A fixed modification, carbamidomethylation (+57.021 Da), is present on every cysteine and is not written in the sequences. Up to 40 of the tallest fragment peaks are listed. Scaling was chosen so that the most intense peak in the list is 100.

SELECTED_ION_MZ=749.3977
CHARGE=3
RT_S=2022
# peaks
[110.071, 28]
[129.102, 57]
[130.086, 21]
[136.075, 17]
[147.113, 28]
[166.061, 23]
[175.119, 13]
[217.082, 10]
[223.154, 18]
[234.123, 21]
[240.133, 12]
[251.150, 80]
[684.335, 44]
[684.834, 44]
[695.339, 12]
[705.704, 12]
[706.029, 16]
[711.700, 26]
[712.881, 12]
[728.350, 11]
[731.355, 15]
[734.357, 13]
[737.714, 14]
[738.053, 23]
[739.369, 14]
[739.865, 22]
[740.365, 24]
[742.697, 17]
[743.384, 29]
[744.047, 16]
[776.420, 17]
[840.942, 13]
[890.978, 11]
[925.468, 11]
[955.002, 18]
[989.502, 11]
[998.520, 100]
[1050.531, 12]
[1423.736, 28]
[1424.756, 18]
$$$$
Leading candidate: LHSEVEKPLMNFRENFKK
Assignment confidence: very likely
PTMs: none
Chemical formula: C101H160N28O28S
Precursor error: +1.6 ppm
Bonds covered: 7 of 17
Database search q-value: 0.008
Precursor neutral mass: 2245.171 Da
Annotated peaks:
m/z 147.113: y1
m/z 1423.736: y11
m/z 776.420: y12^2
m/z 840.942: y13^2
m/z 955.002: y15^2
m/z 998.520: y16^2
m/z 711.700: y17^3
m/z 251.150: b2
m/z 695.339: b6
m/z 1050.531: b17^2
m/z 129.102: y1-H2O
m/z 130.086: y1-NH3
m/z 989.502: y16-H2O^2
m/z 223.154: a2
m/z 743.384: precursor-H2O^3
m/z 217.082: internal SE
m/z 110.071: Imm-H

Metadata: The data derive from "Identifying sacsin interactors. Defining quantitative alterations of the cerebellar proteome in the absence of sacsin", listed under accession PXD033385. Species in the dataset: Homo sapiens and Mus musculus. The study asks what sacsin, the protein lost in the neurodegenerative ataxia ARSACS, does in neurons. Endogenous sacsin was immunoprecipitated from SH-SY5Y cells differentiated into neurons, with SACS knockout cells as the negative control, to find its interactors. Label-free proteomics compared cerebella of 5-month-old Sacs knockout and wild-type mice (3 each, each injected twice). Sample conditions: strain: C57BL/6; material: cerebellum; genotype: Sacs knockout; extract: whole tissue lysate (8 M urea); method: Orbitrap Exploris 480. Enzymatic digestion was performed using trypsin. The experiment used HCD for fragmentation.